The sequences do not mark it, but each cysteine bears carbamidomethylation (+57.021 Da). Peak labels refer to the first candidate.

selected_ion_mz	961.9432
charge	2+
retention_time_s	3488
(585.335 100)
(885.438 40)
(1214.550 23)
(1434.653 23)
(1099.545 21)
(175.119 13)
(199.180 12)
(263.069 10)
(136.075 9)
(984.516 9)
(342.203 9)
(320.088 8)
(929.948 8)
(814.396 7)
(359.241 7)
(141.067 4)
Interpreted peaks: {"y1 +R": 175.12, "y3 +AL": 359.24, "y5 +PE": 585.34, "y7 +ND": 814.40, "y8 +A": 885.44, "y9 +V": 984.52, "y10 +D": 1099.55, "y11 +D": 1214.55, "y13 +GY": 1434.65, "b3 +LID": 342.20, "a2": 199.18, "precursor-CH4SO 2+": 929.95, "internal-DM(ox)": 263.07, "internal-DM(ox)G": 320.09, "Y immonium": 136.08}
Candidate peptides:
* LIDM(ox)GYDDVANDPEALR (confidence 99%)
PTMs: oxidation on M4
Molecular formula: C81H127N21O31S
Calculated monoisotopic mass: 1921.8728 Da
Intensity explained: 99%
Backbone bonds with an ion: 10 of 16

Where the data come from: Source organism: Phaeocystis antarctica. The proteins had been digested by trypsin. What were the spectra measured on? Q Exactive.